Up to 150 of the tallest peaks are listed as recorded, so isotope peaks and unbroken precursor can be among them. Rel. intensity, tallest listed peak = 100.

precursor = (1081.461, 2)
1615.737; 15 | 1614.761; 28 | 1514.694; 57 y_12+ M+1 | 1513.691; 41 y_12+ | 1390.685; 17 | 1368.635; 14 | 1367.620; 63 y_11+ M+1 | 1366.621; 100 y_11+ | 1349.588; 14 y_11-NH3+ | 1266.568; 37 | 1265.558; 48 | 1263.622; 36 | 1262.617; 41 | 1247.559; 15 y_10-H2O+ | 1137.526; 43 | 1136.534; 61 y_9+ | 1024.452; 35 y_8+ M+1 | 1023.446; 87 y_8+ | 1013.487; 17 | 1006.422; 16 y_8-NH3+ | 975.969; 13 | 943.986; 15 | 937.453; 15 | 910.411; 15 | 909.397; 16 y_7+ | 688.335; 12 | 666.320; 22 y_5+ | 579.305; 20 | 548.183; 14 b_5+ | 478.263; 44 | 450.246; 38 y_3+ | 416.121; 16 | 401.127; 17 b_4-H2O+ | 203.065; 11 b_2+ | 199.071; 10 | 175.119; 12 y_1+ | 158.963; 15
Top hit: DSSEETFTELNNESEFQR, near certain, 99%
Modifications: none
Chemical formula: C89H132N24O39
Share of listed intensity explained: 57%
Residues the ladder does not order: D1-S2, S3-E5, T8-E9, N12-E13, S14-E15, F16-Q17

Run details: Sample: Saccharomyces cerevisiae. Sample details: material: whole cell lysate, affinity pulldown eluate; medium: YPD; time: mid-exponential phase. The digestion used trypsin. For these measurements the instrument was Q Exactive.